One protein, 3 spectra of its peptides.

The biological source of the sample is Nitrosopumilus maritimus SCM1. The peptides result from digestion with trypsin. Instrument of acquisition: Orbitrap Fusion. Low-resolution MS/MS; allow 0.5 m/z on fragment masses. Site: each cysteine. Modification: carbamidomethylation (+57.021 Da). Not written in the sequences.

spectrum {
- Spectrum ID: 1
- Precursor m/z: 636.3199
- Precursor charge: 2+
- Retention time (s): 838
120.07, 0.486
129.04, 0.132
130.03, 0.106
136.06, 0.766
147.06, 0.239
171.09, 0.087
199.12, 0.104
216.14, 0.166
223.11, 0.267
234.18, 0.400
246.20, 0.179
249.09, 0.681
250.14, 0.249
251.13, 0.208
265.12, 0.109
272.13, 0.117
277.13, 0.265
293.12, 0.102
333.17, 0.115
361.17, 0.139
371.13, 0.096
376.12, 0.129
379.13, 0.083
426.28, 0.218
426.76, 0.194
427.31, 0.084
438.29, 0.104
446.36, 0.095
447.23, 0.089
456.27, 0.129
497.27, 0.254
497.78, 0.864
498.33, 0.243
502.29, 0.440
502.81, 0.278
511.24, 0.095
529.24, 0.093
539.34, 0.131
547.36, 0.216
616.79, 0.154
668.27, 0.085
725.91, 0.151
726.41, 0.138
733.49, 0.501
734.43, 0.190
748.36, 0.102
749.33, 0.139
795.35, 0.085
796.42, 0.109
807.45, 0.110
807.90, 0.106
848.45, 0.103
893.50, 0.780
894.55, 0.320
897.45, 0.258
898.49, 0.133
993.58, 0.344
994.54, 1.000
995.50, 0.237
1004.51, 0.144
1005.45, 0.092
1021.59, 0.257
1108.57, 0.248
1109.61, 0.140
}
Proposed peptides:
1) YSQCVSTLVSK - almost certain
Interpreted peaks: {"y8": 893.50, "y7": 733.49, "y9-H2O²⁺": 502.29, "y2": 234.18, "y8 M+1": 894.55, "a2": 223.11, "y9": 1021.59, "y10": 1108.57, "y1": 147.06, "y5": 547.36, "b2": 251.13, "y7 M+1": 734.43, "y2-H2O": 216.14, "y9-NH3": 1004.51, "y10 M+1": 1109.61, "b3-H2O": 361.17, "y1-H2O": 129.04, "b4": 539.34, "y3": 333.17, "y4": 446.36, "a4 or y9²⁺": 511.24, "y9-NH3 M+1": 1005.45, "b3": 379.13}

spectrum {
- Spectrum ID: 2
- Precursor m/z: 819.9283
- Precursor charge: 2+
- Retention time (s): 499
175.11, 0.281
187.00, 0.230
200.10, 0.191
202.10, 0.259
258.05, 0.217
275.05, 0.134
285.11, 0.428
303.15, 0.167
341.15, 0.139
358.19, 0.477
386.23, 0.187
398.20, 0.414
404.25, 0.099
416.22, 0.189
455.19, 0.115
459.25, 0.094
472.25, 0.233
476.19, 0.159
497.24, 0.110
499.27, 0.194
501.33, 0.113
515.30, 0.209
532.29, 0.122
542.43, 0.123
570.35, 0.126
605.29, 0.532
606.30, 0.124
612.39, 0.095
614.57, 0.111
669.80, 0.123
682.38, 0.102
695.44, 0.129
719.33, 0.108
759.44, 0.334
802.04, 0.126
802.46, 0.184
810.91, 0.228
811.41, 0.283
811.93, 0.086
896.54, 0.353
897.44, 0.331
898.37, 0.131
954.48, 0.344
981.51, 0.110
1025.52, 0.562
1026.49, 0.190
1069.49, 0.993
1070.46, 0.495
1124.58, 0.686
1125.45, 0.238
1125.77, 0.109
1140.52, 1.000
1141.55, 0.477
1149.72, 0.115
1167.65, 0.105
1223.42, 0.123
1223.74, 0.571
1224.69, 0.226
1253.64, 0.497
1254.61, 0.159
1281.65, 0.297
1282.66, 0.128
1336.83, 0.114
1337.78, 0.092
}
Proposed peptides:
1) NSTIVVEHTSVNPNK - almost certain
Interpreted peaks: {"y10": 1124.58, "y11": 1223.74, "y9": 1025.52, "y3": 358.19, "b3-H2O": 285.11, "b4-H2O": 398.20, "y8": 896.54, "y7": 759.44, "b12": 1281.65, "b2": 202.10, "y10 M+1": 1125.45, "y4": 472.25, "p-H2O²⁺": 810.91, "y11 M+1": 1224.69, "b5": 515.30, "y9 M+1": 1026.49, "b4": 416.22, "b3": 303.15, "y3-NH3": 341.15, "a3": 275.05, "b12 M+1": 1282.66, "y4-NH3": 455.19, "y12": 1336.83, "b9": 981.51, "b5-H2O": 497.24, "y13²⁺": 719.33, "b11": 1167.65, "y11²⁺": 612.39, "y12 M+1": 1337.78}

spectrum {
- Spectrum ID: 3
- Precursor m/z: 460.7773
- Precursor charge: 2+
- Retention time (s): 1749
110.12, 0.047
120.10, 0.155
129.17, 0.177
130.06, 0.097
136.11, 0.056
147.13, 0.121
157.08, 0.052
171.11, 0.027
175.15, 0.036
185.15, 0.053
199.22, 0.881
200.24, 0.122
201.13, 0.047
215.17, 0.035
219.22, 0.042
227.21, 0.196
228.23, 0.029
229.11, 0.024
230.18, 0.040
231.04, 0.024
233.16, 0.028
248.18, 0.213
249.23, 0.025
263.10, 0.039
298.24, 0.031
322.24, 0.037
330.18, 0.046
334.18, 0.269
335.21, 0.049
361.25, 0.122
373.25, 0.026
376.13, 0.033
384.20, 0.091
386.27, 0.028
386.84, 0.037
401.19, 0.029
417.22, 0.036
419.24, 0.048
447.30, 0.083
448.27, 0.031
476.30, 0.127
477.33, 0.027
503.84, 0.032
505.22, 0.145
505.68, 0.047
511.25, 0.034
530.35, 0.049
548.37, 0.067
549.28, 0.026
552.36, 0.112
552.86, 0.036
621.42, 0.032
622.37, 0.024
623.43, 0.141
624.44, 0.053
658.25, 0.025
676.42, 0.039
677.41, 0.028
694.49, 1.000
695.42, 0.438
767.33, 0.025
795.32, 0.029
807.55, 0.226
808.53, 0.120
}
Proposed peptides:
1) IIAFDLTK - almost certain
Interpreted peaks: {"y6": 694.49, "a2": 199.22, "y6 M+1": 695.42, "y7": 807.55, "y2": 248.18, "b2": 227.21, "y1-H2O": 129.17, "imm(F)": 120.10, "y5": 623.43, "y4": 476.30, "y3": 361.25, "y1": 147.13, "y7 M+1": 808.53, "y5 M+1": 624.44, "y6-H2O": 676.42, "b3": 298.24, "y4 M+1": 477.33}

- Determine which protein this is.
  Arginine--tRNA ligase (argS, A9A493).

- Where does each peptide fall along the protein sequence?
  YSQCVSTLVSK (67-77), NSTIVVEHTSVNPNK (116-130), IIAFDLTK (493-500).

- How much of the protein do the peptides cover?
  Of the 628 residues in the protein, the peptides cover 34, or 5%.